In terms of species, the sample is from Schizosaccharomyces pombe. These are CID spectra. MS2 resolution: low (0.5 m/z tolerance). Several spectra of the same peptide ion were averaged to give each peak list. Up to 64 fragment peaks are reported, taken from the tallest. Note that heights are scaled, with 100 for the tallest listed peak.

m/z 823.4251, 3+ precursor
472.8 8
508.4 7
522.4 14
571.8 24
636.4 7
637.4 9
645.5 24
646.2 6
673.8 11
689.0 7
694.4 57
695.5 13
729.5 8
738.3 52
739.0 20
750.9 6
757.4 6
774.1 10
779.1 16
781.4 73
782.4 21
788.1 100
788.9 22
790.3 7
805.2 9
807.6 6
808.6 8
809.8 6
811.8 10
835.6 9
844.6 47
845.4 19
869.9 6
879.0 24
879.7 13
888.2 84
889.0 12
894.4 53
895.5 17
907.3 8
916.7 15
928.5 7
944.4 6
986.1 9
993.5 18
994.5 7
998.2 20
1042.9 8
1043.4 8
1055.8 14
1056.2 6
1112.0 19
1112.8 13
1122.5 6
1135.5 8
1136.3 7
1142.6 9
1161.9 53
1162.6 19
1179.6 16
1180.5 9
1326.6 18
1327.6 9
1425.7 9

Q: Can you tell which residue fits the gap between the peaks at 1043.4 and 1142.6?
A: Spacing 99.2 -> valine (V), residue mass 99.1.

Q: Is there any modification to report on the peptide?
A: No reportable modification.

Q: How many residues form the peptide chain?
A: 22 residues.

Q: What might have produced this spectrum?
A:
* TPWLDGHHVVFGEVLSGYDIVK | 0.99

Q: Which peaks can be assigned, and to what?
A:
  788.1 b14 2+
  888.2 b16 2+
  781.4 y7
  694.4 y6
  1161.9 b21 2+
  894.4 y8
  738.3 b13 2+
  844.6 b15 2+
  571.8 b10 2+
  645.5 b11 2+
  879.0 b16-H2O 2+
  782.4 y7 isotope
  998.2 b18 2+
  1112.0 b20 2+
  1162.6 y11-NH3
  1326.6 y12
  993.5 y9
  895.5 y8 isotope
  1179.6 y11
  916.7 b17 2+
  1055.8 b19 2+
  522.4 b9 2+
  695.5 y6 isotope
  673.8 b12 2+
  835.6 b15-H2O 2+
  986.1 y18 2+
  1142.6 b10
  1327.6 y12 isotope
  1425.7 y13
  1180.5 y11 isotope
  637.4 y5
  729.5 b13-H2O 2+
  1135.5 y20 2+
  472.8 b8 2+
  1043.4 b9
  636.4 b11-H2O 2+
  994.5 y9 isotope
  928.5 y17 2+
  944.4 b8
  757.4 y20 3+
  1122.5 y10

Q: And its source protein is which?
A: Peptidyl-prolyl cis-trans isomerase B (cyp4, O94273), residues 142 to 163.